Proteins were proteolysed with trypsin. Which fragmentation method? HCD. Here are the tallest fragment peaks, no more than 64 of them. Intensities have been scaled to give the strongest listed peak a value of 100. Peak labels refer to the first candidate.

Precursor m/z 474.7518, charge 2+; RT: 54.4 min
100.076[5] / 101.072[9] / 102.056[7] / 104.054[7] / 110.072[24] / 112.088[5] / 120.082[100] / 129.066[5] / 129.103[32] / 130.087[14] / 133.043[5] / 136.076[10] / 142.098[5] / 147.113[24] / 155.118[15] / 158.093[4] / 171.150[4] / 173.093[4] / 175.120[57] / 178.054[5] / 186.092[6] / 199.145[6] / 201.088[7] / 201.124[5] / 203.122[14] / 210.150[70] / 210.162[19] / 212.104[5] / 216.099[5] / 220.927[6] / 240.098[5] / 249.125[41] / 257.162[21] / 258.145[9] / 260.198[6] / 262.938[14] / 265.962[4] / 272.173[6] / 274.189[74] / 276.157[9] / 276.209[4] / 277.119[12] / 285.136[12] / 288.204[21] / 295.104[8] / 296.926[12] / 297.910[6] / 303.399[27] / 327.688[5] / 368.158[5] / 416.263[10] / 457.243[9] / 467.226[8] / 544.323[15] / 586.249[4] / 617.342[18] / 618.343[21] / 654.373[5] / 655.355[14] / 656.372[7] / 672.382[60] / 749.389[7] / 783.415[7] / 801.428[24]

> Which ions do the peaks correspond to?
[(175.120, "y1+ +R"), (288.204, "y2+ +L"), (416.263, "y3+ +Q"), (544.323, "y4+ +Q"), (672.382, "y5+ +Q"), (801.428, "y6+ +E"), (277.119, "b2+ +FE"), (158.093, "y1-NH3+"), (655.355, "y5-NH3+"), (783.415, "y6-H2O+"), (249.125, "a2+"), (101.072, "imm. Q"), (102.056, "imm. E"), (112.088, "imm. R-NH3"), (120.082, "imm. F")]

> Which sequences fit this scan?
FEQQQLR
Chance of being right: 0.99